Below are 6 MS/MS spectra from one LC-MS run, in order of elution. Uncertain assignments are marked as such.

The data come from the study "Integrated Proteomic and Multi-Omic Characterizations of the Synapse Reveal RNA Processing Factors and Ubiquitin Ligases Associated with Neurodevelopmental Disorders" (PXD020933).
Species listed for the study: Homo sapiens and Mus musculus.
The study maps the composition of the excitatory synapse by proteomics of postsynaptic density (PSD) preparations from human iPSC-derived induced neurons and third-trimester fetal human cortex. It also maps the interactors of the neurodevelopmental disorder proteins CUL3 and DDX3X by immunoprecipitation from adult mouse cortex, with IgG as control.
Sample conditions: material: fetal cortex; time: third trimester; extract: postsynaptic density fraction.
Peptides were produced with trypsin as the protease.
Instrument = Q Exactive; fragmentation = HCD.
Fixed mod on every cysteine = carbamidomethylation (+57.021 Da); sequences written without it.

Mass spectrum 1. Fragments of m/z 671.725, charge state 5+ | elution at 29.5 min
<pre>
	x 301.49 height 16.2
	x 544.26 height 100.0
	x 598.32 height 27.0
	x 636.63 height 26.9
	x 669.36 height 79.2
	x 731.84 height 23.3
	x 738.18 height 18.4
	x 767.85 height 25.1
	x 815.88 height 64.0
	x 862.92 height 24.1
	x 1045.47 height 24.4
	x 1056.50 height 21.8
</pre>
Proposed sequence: KTEAPAAPAAQETKSDGAPASDSKPGS[+27.9949]SEAAPSSK (10%) or KTEAPAAPAAQETKSDGAPASDSKPGSS[+27.9949]EAAPSSK (10%) or KTEAPAAPAAQETKSDGAPASDSKPGSSEAAPS[+27.9949]SK (10%) or KTEAPAAPAAQETKSDGAPASDSKPGSSEAAPSS[+27.9949]K (10%)
Marked peaks for the first candidate:
<pre>
	x 301.49 height 16.2 annotation unknown
	x 544.26 height 100.0 annotation y17^3
	x 598.32 height 27.0 annotation b6
	x 636.63 height 26.9 annotation unknown
	x 669.36 height 79.2 annotation b7
	x 731.84 height 23.3 annotation y15^2
	x 738.18 height 18.4 annotation unknown
	x 767.85 height 25.1 annotation unknown
	x 815.88 height 64.0 annotation y17^2
	x 862.92 height 24.1 annotation b18^2
	x 1045.47 height 24.4 annotation y11
	x 1056.50 height 21.8 annotation unknown
</pre>

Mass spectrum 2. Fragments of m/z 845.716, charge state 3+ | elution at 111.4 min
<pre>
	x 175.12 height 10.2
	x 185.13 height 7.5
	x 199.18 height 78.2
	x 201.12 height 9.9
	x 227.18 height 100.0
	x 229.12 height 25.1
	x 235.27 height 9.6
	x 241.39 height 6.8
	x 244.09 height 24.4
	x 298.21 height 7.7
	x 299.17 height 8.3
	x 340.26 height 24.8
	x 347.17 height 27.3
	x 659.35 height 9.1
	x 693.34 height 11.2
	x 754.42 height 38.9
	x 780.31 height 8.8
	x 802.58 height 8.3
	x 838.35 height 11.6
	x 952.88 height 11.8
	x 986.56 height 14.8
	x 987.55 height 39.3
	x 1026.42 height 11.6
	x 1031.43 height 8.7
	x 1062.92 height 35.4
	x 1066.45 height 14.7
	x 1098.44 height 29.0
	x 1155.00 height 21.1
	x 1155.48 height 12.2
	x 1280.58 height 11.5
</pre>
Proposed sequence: LLLAGYDDFNCNIW[+31.9898]DAM[+15.9949]KGDR (40%)
Marked peaks:
<pre>
	x 175.12 height 10.2 annotation y1
	x 185.13 height 7.5 annotation internal LA
	x 199.18 height 78.2 annotation a2
	x 201.12 height 9.9 annotation unknown
	x 227.18 height 100.0 annotation b2
	x 229.12 height 25.1 annotation unknown
	x 235.27 height 9.6 annotation unknown
	x 241.39 height 6.8 annotation unknown
	x 244.09 height 24.4 annotation unknown
	x 298.21 height 7.7 annotation internal LLA
	x 299.17 height 8.3 annotation unknown
	x 340.26 height 24.8 annotation b3
	x 347.17 height 27.3 annotation y3
	x 659.35 height 9.1 annotation unknown
	x 693.34 height 11.2 annotation y6
	x 754.42 height 38.9 annotation unknown
	x 780.31 height 8.8 annotation unknown
	x 802.58 height 8.3 annotation unknown
	x 838.35 height 11.6 annotation unknown
	x 952.88 height 11.8 annotation y15^2
	x 986.56 height 14.8 annotation unknown
	x 987.55 height 39.3 annotation unknown
	x 1026.42 height 11.6 annotation y8
	x 1031.43 height 8.7 annotation unknown
	x 1062.92 height 35.4 annotation y17^2
	x 1066.45 height 14.7 annotation unknown
	x 1098.44 height 29.0 annotation y18^2
	x 1155.00 height 21.1 annotation y19^2
	x 1155.48 height 12.2 annotation unknown
	x 1280.58 height 11.5 annotation unknown
</pre>

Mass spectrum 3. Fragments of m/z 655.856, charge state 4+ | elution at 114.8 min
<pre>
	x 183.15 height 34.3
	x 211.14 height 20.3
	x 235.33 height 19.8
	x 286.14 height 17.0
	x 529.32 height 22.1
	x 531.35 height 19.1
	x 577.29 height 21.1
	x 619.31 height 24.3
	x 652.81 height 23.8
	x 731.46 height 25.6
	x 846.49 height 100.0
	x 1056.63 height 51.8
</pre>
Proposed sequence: EAPSQSHLKEQSLQPIDSLISALK as its M+1 isotope (60%)
Marked peaks:
<pre>
	x 183.15 height 34.3 annotation internal PI-CO
	x 211.14 height 20.3 annotation internal PI
	x 235.33 height 19.8 annotation unknown
	x 286.14 height 17.0 annotation unknown
	x 529.32 height 22.1 annotation unknown
	x 531.35 height 19.1 annotation y5
	x 577.29 height 21.1 annotation unknown
	x 619.31 height 24.3 annotation unknown
	x 652.81 height 23.8 annotation b12-H2O^2
	x 731.46 height 25.6 annotation y7
	x 846.49 height 100.0 annotation y8
	x 1056.63 height 51.8 annotation y10
</pre>

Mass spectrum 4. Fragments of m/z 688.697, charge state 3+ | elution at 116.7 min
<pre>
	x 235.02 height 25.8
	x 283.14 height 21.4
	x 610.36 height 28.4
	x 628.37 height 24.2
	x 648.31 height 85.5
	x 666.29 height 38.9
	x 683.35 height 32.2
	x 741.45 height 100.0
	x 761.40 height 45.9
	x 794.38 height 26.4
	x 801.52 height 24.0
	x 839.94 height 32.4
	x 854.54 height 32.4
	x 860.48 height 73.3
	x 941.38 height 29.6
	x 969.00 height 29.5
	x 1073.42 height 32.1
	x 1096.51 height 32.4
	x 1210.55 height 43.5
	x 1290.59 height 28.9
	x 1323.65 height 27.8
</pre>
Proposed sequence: KGDILTLLNSTNKDW[+31.9898]WK (20%) or KGDILTLLNSTNKDWW[+31.9898]K (20%)
Marked peaks for the first candidate:
<pre>
	x 235.02 height 25.8 annotation unknown
	x 283.14 height 21.4 annotation b3-H2O
	x 610.36 height 28.4 annotation b6-H2O
	x 628.37 height 24.2 annotation b6
	x 648.31 height 85.5 annotation unknown
	x 666.29 height 38.9 annotation y4
	x 683.35 height 32.2 annotation unknown
	x 741.45 height 100.0 annotation b7
	x 761.40 height 45.9 annotation unknown
	x 794.38 height 26.4 annotation y5
	x 801.52 height 24.0 annotation unknown
	x 839.94 height 32.4 annotation unknown
	x 854.54 height 32.4 annotation b8
	x 860.48 height 73.3 annotation unknown
	x 941.38 height 29.6 annotation unknown
	x 969.00 height 29.5 annotation unknown
	x 1073.42 height 32.1 annotation unknown
	x 1096.51 height 32.4 annotation y8
	x 1210.55 height 43.5 annotation y9
	x 1290.59 height 28.9 annotation unknown
	x 1323.65 height 27.8 annotation y10
</pre>

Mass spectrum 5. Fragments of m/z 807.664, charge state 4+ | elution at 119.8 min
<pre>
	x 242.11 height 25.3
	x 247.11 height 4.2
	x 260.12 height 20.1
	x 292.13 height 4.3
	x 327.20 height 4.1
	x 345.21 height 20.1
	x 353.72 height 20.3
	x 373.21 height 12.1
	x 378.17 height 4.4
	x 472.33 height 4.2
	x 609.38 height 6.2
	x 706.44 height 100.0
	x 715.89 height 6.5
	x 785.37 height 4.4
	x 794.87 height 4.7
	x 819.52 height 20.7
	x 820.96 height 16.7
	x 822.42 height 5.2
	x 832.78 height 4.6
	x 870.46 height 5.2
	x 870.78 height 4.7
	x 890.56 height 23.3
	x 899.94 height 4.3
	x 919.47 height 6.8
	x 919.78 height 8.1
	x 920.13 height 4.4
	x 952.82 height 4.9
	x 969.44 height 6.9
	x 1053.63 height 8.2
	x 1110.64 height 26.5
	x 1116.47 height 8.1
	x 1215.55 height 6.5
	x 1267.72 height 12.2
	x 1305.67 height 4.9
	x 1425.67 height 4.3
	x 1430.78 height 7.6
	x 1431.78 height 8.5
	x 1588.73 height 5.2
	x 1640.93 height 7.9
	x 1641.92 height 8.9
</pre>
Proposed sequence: TTGIVM[+15.9949]DSGDGVTH[+15.9949]IVPIYEGYALPHAILR (30%)
Marked peaks:
<pre>
	x 242.11 height 25.3 annotation b3-H2O
	x 247.11 height 4.2 annotation internal VM[+15.9949]
	x 260.12 height 20.1 annotation b3
	x 292.13 height 4.3 annotation internal GYA
	x 327.20 height 4.1 annotation unknown
	x 345.21 height 20.1 annotation y6-NH3^2
	x 353.72 height 20.3 annotation y6^2
	x 373.21 height 12.1 annotation b4
	x 378.17 height 4.4 annotation unknown
	x 472.33 height 4.2 annotation y4
	x 609.38 height 6.2 annotation y5
	x 706.44 height 100.0 annotation y6
	x 715.89 height 6.5 annotation unknown
	x 785.37 height 4.4 annotation unknown
	x 794.87 height 4.7 annotation unknown
	x 819.52 height 20.7 annotation y7
	x 820.96 height 16.7 annotation unknown
	x 822.42 height 5.2 annotation unknown
	x 832.78 height 4.6 annotation unknown
	x 870.46 height 5.2 annotation y24^3
	x 870.78 height 4.7 annotation unknown
	x 890.56 height 23.3 annotation y8
	x 899.94 height 4.3 annotation unknown
	x 919.47 height 6.8 annotation y25^3
	x 919.78 height 8.1 annotation unknown
	x 920.13 height 4.4 annotation unknown
	x 952.82 height 4.9 annotation unknown
	x 969.44 height 6.9 annotation unknown
	x 1053.63 height 8.2 annotation y9
	x 1110.64 height 26.5 annotation y10
	x 1116.47 height 8.1 annotation unknown
	x 1215.55 height 6.5 annotation unknown
	x 1267.72 height 12.2 annotation unknown
	x 1305.67 height 4.9 annotation unknown
	x 1425.67 height 4.3 annotation unknown
	x 1430.78 height 7.6 annotation unknown
	x 1431.78 height 8.5 annotation unknown
	x 1588.73 height 5.2 annotation unknown
	x 1640.93 height 7.9 annotation unknown
	x 1641.92 height 8.9 annotation unknown
</pre>

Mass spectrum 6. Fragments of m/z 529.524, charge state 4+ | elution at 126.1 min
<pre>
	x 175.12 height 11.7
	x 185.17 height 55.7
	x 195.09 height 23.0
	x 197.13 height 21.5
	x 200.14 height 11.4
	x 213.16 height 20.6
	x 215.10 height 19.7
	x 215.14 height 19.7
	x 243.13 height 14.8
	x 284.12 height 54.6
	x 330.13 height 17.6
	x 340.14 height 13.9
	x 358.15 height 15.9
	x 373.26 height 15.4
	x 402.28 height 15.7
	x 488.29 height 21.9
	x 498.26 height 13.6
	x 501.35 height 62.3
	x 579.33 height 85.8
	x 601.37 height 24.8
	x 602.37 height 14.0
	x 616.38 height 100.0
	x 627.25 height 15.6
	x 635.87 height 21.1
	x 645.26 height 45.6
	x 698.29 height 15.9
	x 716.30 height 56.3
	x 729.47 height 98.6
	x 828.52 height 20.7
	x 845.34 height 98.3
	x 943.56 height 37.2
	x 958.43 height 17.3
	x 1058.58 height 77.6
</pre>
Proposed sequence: GHYTEGAELVDS[+27.9949]VLDVVRK (90%)
Monoisotopic mass: 2114.0644 Da
Order not shown by the fragments: G1-H2, T4-G6, V17-K19
Marked peaks:
<pre>
	x 175.12 height 11.7 annotation unknown
	x 185.17 height 55.7 annotation internal LV-CO
	x 195.09 height 23.0 annotation b2
	x 197.13 height 21.5 annotation unknown
	x 200.14 height 11.4 annotation unknown
	x 213.16 height 20.6 annotation internal LV
	x 215.10 height 19.7 annotation internal VD
	x 215.14 height 19.7 annotation internal EL-CO
	x 243.13 height 14.8 annotation internal EL
	x 284.12 height 54.6 annotation unknown
	x 330.13 height 17.6 annotation internal VDS[+27.9949]
	x 340.14 height 13.9 annotation b3-H2O
	x 358.15 height 15.9 annotation b3
	x 373.26 height 15.4 annotation unknown
	x 402.28 height 15.7 annotation y3
	x 488.29 height 21.9 annotation unknown
	x 498.26 height 13.6 annotation unknown
	x 501.35 height 62.3 annotation y4
	x 579.33 height 85.8 annotation y10^2
	x 601.37 height 24.8 annotation unknown
	x 602.37 height 14.0 annotation unknown
	x 616.38 height 100.0 annotation y5
	x 627.25 height 15.6 annotation b6-H2O
	x 635.87 height 21.1 annotation y11^2
	x 645.26 height 45.6 annotation b6
	x 698.29 height 15.9 annotation b7-H2O
	x 716.30 height 56.3 annotation b7
	x 729.47 height 98.6 annotation y6
	x 828.52 height 20.7 annotation y7
	x 845.34 height 98.3 annotation b8
	x 943.56 height 37.2 annotation y8
	x 958.43 height 17.3 annotation b9
	x 1058.58 height 77.6 annotation y9
</pre>